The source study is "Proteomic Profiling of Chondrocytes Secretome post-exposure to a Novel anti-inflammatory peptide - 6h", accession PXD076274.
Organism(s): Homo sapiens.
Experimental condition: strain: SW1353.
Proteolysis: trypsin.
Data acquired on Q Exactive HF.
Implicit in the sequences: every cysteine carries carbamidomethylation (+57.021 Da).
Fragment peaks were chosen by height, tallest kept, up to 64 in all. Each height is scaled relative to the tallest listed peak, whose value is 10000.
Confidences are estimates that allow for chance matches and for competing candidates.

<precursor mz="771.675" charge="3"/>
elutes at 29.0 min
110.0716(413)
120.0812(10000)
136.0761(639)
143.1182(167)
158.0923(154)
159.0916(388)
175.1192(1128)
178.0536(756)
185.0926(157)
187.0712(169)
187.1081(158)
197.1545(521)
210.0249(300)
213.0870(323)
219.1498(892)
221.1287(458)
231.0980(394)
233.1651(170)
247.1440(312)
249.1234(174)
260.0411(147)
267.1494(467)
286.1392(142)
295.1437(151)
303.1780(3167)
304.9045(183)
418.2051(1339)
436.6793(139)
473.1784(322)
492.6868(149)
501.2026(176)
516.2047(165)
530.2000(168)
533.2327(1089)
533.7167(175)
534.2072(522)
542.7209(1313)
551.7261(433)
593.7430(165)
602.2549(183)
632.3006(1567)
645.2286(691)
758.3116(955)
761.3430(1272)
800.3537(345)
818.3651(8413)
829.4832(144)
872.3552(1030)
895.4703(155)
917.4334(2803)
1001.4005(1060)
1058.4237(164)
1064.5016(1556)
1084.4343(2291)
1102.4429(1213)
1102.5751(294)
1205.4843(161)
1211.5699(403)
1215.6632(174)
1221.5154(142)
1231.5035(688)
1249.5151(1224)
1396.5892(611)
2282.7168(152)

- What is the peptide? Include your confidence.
  1) N[+0.9840]GYHGDLNETFFVGEVDDGAR (prob. 0.98)

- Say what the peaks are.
  imm H	110.0716
imm F	120.0812
imm Y	136.0761
y1-NH3	158.0923
y1	175.1192
internal GE	187.0712
internal ET-H2O	213.0870
internal FV-CO	219.1498
internal TF-CO	221.1287
internal ET	231.0980
internal FV	247.1440
internal TF	249.1234
internal FF-CO	267.1494
internal GDL	286.1392
internal FF	295.1437
y3	303.1780
y4	418.2051
b8(2+)	436.6793
b4	473.1784
b9-NH3(2+)	492.6868
b9(2+)	501.2026
y5-NH3	516.2047
b5	530.2000
y5	533.2327
b10-H2O(2+)	542.7209
b10(2+)	551.7261
y6	632.3006
b6	645.2286
b7	758.3116
y7	761.3430
y8-H2O	800.3537
y8	818.3651
b8	872.3552
y9	917.4334
b9	1001.4005
y10	1064.5016
b10-H2O	1084.4343
b10	1102.4429
y11	1211.5699
a11	1221.5154
b11-H2O	1231.5035
b11	1249.5151
b12	1396.5892

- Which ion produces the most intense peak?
  The identity of the m/z 120.0812 peak is imm F: the immonium ion of phenylalanine.